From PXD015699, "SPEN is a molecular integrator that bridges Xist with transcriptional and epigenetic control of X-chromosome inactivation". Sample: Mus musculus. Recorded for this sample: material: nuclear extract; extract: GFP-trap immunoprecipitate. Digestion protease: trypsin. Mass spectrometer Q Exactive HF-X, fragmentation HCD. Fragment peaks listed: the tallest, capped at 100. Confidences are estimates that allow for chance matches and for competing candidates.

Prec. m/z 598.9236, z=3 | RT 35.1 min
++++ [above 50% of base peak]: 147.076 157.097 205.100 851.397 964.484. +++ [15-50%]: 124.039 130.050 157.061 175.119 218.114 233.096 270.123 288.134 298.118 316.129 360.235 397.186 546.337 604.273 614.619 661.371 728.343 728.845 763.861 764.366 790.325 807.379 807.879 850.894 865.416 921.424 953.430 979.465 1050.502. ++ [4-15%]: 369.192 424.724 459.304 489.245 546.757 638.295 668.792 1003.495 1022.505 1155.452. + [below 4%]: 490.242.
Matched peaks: y1 +R (175.119); y7^2+ (424.724); y8^2+ +E (489.245); y9^2+ +D (546.757); y10^2+ +D (604.273); y11^2+ +E (668.792); y13^2+ +NE (790.325); y5-18^2+ (288.134)
Candidate sequences: {"NTNEEDDEVREAMSR": "fairly confident, 90%"}
Elemental formula: C68H111N23O32S
Precursor error: +0.2 ppm
Protein: Double-strand break repair protein MRE11 (Mre11, Q61216)
Neutral mass: 1793.749 Da
Residues whose order the peaks leave open: N1-T2, N3-E4, V9-S14